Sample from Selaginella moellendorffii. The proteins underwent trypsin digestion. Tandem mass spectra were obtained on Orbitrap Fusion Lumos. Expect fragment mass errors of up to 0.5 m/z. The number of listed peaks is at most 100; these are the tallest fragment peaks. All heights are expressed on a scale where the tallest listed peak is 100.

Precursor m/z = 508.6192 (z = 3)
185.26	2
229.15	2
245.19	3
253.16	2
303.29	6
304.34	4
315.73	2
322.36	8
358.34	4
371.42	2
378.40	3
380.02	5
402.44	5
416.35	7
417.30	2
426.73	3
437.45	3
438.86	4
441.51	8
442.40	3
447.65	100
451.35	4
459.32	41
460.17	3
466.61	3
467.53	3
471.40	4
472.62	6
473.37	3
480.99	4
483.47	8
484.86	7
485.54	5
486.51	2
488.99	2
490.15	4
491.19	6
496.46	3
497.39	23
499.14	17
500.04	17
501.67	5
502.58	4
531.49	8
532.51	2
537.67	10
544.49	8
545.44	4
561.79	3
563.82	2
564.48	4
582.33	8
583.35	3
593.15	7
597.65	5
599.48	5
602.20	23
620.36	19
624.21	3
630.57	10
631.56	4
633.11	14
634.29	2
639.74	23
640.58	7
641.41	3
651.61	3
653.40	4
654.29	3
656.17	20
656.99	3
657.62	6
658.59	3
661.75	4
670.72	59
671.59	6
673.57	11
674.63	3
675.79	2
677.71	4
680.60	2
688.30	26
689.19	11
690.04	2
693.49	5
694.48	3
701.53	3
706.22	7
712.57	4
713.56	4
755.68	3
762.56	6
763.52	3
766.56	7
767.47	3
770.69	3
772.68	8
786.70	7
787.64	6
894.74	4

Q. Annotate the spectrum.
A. 402.44 -> y4; 531.49 -> y5; 630.57 -> y6; 537.67 -> y10²⁺; 602.20 -> y11²⁺; 670.72 -> y12²⁺; 185.26 -> b2; 322.36 -> b3; 451.35 -> b4; 564.48 -> b5; 766.56 -> b7; 497.39 -> b9²⁺; 633.11 -> b12²⁺; 447.65 -> y12³⁺ or b8²⁺; 532.51 -> y5 M+1; 631.56 -> y6 M+1; 767.47 -> b7 M+1

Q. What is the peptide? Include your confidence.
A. ALHELSDKVEAAIK
How sure: near certain
Other candidates: n/a